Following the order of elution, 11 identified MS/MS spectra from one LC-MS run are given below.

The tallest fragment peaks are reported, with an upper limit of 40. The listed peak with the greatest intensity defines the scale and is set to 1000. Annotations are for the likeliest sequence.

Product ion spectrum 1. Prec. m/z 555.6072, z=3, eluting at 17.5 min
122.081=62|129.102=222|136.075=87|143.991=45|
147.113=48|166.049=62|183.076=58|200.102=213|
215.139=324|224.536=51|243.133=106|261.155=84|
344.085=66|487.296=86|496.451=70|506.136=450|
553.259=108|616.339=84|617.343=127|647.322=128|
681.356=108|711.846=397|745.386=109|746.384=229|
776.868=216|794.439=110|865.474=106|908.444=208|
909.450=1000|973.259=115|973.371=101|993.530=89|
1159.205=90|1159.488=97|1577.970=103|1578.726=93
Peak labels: 147.113: y1, 261.155: y2, 553.259: y4, 681.356: y5, 794.439: y6, 865.474: y7, 993.530: y8, 647.322: y11++, 711.846: y12++, 243.133: b2, 129.102: y1-H2O, 215.139: a2, 136.075: Imm-Y
Possible identities:
* LEEGNEQALKEYNK (prob. 99%)
Elemental formula: C71H113N19O27 | Cleavages seen: 9 of 13 | Measured neutral mass: 1663.800 Da | Order not fixed by the main ion series: L1-E2, G4-E6, E11-Y12
Further peaks fit a co-eluting peptide: AQYEEIAQR (2+, m/z 554.27): 200.102: b2, 487.296: y4, 616.339: y5, 745.386: y6, 908.444: y7

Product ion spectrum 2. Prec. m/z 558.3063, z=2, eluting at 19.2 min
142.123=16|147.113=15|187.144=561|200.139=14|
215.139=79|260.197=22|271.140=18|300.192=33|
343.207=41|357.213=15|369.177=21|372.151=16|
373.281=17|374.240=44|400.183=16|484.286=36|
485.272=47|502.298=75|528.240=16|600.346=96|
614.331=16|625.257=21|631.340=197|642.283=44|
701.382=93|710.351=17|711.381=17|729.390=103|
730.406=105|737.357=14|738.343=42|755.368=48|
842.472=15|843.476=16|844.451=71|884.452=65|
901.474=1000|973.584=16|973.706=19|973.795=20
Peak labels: 147.113: y1, 260.197: y2, 374.240: y3, 502.298: y4, 631.340: y5, 730.406: y6, 844.451: y7, 901.474: y8, 215.139: b2, 485.272: b5, 357.213: y3-NH3, 484.286: y4-H2O, 884.452: y8-NH3, 369.177: b4-NH3, 187.144: a2, 271.140: GNV internal, 372.151: EQN internal, 400.183: GNVE internal
Possible identities:
* TIGNVEQNIK (prob. 99%)
Elemental formula: C47H82N14O17 | Cleavages seen: 8 of 9 | Measured neutral mass: 1114.598 Da | Order not fixed by the main ion series: T1-I2

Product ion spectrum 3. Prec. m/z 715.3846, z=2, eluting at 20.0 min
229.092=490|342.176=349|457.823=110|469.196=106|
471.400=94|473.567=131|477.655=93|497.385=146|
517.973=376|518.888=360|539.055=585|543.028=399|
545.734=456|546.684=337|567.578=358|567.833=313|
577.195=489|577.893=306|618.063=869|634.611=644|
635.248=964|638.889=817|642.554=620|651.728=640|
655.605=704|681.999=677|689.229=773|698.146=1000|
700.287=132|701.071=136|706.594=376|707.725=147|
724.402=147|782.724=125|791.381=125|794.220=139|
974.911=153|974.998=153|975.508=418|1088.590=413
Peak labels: 791.381: y7, 975.508: y9, 1088.590: y10, 229.092: b2, 342.176: b3
Possible identities:
* NNIIALNDKTGEK (prob. 90%)
Elemental formula: C60H104N18O22 | Cleavages seen: 4 of 12 | Measured neutral mass: 1428.755 Da | Order not fixed by the main ion series: A5-L6, N7-K13

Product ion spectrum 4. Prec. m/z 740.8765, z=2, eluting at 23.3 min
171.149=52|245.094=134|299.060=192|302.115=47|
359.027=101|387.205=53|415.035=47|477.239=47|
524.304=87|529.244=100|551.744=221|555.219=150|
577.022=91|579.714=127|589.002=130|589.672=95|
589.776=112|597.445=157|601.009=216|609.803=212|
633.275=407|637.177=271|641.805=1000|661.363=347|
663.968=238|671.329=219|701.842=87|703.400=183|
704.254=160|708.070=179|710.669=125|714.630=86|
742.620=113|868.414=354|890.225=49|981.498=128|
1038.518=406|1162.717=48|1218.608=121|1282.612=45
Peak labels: 477.239: y4, 868.414: y7, 981.498: y8, 1038.518: y9, 1282.612: y11, 641.805: y11++, 1218.608: y11-CH4SO, 171.149: a2, 302.115: PM[Oxidation]G internal
Possible identities:
* VVPM[Oxidation]GIEVYNSTR (prob. 90%)
Elemental formula: C64H105N17O21S | Cleavages seen: 5 of 12 | Measured neutral mass: 1479.738 Da | Order not fixed by the main ion series: P3-M4, E7-Y9, N10-R13

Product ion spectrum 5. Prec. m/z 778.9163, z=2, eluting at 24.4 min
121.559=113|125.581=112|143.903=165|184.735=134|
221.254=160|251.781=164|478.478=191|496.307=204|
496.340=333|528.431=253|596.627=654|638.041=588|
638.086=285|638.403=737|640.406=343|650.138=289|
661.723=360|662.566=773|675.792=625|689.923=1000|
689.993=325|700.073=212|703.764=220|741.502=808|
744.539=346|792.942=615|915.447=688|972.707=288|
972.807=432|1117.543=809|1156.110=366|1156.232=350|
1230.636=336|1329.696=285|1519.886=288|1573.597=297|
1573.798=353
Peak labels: 915.447: y8, 1117.543: y10, 1230.636: y11, 1329.696: y12
Possible identities:
* VQVLTTPENELSAR (prob. 90%)
Elemental formula: C66H113N19O24 | Cleavages seen: 4 of 13 | Measured neutral mass: 1555.818 Da | Order not fixed by the main ion series: V1-Q2, P7-R14

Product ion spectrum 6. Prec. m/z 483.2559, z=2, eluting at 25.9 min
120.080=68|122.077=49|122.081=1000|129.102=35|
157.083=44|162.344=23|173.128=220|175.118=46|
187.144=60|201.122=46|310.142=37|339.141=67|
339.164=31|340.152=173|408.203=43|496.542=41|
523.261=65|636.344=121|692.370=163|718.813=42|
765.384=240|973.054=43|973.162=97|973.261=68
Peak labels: 175.118: y1, 523.261: y4, 636.344: y5, 765.384: y6, 201.122: b2, 173.128: a2, 120.080: Imm-F
Possible identities:
* SLELNFSR (prob. 99%)
Elemental formula: C42H68N12O14 | Cleavages seen: 4 of 7 | Measured neutral mass: 964.497 Da | Order not fixed by the main ion series: S1-L2, N5-S7

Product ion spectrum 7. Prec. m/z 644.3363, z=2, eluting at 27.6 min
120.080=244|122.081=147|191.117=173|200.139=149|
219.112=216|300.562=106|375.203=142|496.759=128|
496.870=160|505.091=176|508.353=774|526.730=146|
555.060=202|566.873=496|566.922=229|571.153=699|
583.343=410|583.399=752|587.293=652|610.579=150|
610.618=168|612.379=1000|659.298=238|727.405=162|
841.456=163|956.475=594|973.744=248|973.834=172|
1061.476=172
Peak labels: 612.379: y5, 727.405: y6, 841.456: y7, 956.475: y8, 219.112: b2, 191.117: a2, 120.080: Imm-F
Possible identities:
* AFLDNDPLVQR (prob. 99%)
Elemental formula: C57H90N16O18 | Cleavages seen: 5 of 10 | Measured neutral mass: 1286.658 Da | Order not fixed by the main ion series: A1-F2, P7-R11

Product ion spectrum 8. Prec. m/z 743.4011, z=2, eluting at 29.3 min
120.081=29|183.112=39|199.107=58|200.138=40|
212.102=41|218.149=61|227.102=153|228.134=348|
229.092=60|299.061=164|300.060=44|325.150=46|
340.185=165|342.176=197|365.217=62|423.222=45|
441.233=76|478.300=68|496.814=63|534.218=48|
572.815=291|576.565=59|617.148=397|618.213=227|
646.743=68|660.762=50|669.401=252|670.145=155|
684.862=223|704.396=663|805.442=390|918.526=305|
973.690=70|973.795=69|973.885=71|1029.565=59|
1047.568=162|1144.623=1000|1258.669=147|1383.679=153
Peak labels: 218.149: y2, 365.217: y3, 478.300: y4, 704.396: y6, 805.442: y7, 918.526: y8, 1047.568: y9, 1144.623: y10, 572.815: y10++, 1258.669: y11, 228.134: b2, 342.176: b3, 1029.565: y9-H2O, 325.150: b3-NH3, 200.138: a2, 199.107: TP internal, 212.102: NP internal, 227.102: PE internal, 229.092: NN internal, 340.185: PEL internal, 441.233: PELT internal, 120.081: Imm-F
Possible identities:
* LNNPELTPELFAK (prob. 99%)
Elemental formula: C68H108N16O21 | Cleavages seen: 9 of 12 | Measured neutral mass: 1484.788 Da | Order not fixed by the main ion series: L1-N2, P8-E9, A12-K13

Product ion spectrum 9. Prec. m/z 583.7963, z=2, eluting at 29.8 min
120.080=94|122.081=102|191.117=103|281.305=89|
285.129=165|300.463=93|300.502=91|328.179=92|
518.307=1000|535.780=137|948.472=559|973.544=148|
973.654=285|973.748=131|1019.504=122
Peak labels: 518.307: y4, 948.472: y8, 1019.504: y9, 191.117: a2, 120.080: Imm-F
Possible identities:
* FASDLDPFVR (prob. 90%)
Elemental formula: C54H79N13O16 | Cleavages seen: 3 of 9 | Measured neutral mass: 1165.578 Da | Order not fixed by the main ion series: S3-D6, P7-R10

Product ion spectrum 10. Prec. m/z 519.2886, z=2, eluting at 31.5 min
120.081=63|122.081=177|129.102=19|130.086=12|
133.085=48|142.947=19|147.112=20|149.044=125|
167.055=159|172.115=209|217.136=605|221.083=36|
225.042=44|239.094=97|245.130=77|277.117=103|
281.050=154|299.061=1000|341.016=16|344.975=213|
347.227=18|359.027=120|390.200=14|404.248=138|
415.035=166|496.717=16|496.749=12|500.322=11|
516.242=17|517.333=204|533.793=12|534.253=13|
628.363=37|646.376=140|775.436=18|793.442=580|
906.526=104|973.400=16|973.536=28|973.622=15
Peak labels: 147.112: y1, 347.227: y3, 404.248: y4, 517.333: y5, 646.376: y6, 793.442: y7, 906.526: y8, 245.130: b2, 129.102: y1-H2O, 130.086: y1-NH3, 628.363: y6-H2O, 775.436: y7-H2O, 217.136: a2, 277.117: FE internal, 390.200: IFE internal, 120.081: Imm-F
Possible identities:
* MIFEIGSLK (prob. 99%)
Elemental formula: C48H80N10O13S | Cleavages seen: 7 of 8 | Measured neutral mass: 1036.563 Da | Order not fixed by the main ion series: S7-L8

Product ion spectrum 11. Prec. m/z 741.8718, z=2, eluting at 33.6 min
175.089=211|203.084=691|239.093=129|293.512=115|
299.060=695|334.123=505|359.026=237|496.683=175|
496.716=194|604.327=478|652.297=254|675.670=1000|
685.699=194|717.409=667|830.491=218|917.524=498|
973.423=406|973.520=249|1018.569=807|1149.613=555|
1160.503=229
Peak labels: 604.327: y5, 717.409: y6, 830.491: y7, 917.524: y8, 1018.569: y9, 1149.613: y10, 203.084: b2, 334.123: b3, 175.089: a2
Possible identities:
* MAMMTSIITDLQK (prob. 99%)
Elemental formula: C62H111N15O20S3 | Cleavages seen: 7 of 12 | Measured neutral mass: 1481.729 Da | Order not fixed by the main ion series: M1-A2, T9-K13

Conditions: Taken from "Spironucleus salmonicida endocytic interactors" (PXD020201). This sample is of Spironucleus salmonicida origin. Sample details: extract: native anti-HA co-immunoprecipitation eluate. Proteins were subjected to digestion with trypsin. What were the spectra measured on? Orbitrap Fusion Lumos.